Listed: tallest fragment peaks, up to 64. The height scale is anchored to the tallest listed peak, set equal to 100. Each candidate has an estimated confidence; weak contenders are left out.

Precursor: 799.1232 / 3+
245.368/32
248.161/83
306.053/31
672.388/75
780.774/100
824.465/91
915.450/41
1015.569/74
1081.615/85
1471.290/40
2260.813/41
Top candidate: TLERNPITVGVSLNTKPDVLTK, 60%; or none of these, 40%
Observed mass: 2394.348 Da
Peaks accounted for: 824.465 -> b7, 1081.615 -> b10, 248.161 -> y2, 672.388 -> y6, 1015.569 -> y9

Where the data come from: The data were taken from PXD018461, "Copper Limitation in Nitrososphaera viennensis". The sample was sourced from Nitrososphaera viennensis EN76. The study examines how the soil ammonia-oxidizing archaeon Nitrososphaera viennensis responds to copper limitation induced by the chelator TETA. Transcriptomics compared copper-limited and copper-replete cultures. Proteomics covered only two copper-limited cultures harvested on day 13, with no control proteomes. Sample details: strain: EN76; material: cells; treatment: copper limitation (TETA chelator); time: 13 days; extract: TRIzol protein extract. The enzyme used for digestion was trypsin. Acquisition instrument: Q Exactive Plus. Charge deconvolution was applied to those fragments whose charge was readable.